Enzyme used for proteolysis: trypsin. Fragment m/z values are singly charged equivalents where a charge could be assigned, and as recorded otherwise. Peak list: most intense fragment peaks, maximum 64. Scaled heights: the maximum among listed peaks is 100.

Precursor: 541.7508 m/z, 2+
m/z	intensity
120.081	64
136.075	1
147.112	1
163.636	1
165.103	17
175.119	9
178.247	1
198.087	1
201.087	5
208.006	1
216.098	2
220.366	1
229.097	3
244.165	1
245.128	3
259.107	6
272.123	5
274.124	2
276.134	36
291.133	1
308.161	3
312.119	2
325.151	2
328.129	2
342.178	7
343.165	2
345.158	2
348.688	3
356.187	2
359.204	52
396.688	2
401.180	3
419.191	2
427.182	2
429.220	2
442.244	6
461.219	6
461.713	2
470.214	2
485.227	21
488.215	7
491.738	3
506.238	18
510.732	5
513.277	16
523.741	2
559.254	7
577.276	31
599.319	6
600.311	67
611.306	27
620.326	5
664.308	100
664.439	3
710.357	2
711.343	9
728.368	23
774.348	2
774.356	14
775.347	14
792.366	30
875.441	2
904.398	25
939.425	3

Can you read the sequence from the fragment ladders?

The precursor is at m/z 541.7508, its charge is 2+, and its neutral mass is 1081.487 Da.

The y ladder begins at 19.018 (water plus a proton) and is read from the C-terminus:
y1 175.119: +156.101 = R
y3 359.204: +184.085 = maybe P + S; order not shown
y4 506.238: +147.034 = M(+15.99)
y5 577.276: +71.038 = A
y6 664.308: +87.032 = S
y7 792.366: +128.058 = Q
y8 939.425: +147.059 = F
Gap from the last y ion to MH+: 143.07 = T with the terminal +42.01

b ladder as read from the N-terminus, with a proton (1.007) as the base:
b 291.133: +290.126 = a stretch of undetermined residues
b 419.191: +128.058 = Q

Partial sequence: (ac)-TFQSAM(ox)[gap 184.085]R.

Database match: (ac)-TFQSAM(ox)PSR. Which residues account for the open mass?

- PS: calculated 184.085, observed 184.085
Its calculated mass is 1081.486 Da, and the precursor gives 1081.487.

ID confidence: 0.99
Fragment ions: 664.308 y6, 600.311 y6-64, 120.081 imm. F, 359.204 y3, 276.134 internal FQ, 577.276 y5, 792.366 y7, 728.368 y7-64, 506.238 y4, 513.277 y5-64, 775.347 y7-17, 774.356 y7-18, 175.119 y1, 342.178 y3-17, 488.215 b4-18, 559.254 b5-18, 442.244 y4-64, 461.219 y8-18(2+), 401.180 b3-18, 939.425 y8, 245.128 y2-17, 461.713 y8-17(2+), 396.688 y7(2+), 216.098 internal QS, 470.214 y8(2+), 875.441 y8-64, 419.191 b3, 291.133 b2, 198.087 internal QS-18